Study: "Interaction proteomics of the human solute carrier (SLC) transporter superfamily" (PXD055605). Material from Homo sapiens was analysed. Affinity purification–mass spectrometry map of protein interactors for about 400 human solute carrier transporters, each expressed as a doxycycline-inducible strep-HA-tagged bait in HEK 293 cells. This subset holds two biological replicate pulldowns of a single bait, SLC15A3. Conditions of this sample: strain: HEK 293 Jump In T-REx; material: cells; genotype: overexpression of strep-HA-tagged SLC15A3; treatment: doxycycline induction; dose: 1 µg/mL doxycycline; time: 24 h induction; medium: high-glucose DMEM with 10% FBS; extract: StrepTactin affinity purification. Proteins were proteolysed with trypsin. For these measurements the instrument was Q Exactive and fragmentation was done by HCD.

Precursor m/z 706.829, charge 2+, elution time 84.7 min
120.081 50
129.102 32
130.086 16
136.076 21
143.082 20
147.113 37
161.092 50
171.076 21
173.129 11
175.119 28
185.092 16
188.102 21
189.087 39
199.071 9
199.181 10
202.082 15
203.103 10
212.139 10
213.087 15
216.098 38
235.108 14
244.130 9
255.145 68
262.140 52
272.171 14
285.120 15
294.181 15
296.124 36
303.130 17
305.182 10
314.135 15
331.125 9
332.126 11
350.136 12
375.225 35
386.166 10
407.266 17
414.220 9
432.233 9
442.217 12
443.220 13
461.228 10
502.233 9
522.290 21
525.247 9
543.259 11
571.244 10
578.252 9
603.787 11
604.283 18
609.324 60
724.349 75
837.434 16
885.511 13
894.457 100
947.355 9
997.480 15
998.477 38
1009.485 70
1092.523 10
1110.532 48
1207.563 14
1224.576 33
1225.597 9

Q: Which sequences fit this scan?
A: TSNTDGIDSFLDK
Estimated probability: 0.99
Runners-up: none close

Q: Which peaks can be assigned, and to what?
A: y8 894.46, y6 724.35, y9 1009.49, y5 609.32, y2 262.14, imm(F) 120.08, a2 161.09, y10 1110.53, b2 189.09, internal NT 216.10, y1 147.11, y3 375.23, y11 1224.58, y1-H2O 129.10, b2-H2O 171.08, y4 522.29, internal NT-CO 188.10, y11-NH3²⁺ 604.28, b3 303.13, y1-NH3 130.09, y7 837.43, b3-H2O 285.12, internal SN 202.08, internal SF 235.11, internal DSF 350.14, internal DSF-H2O 332.13, y11-H2O²⁺ 603.79, y10-H2O 1092.52, b4-H2O 386.17, y2-H2O 244.13, internal NTD 331.13

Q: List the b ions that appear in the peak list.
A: b2 and b3.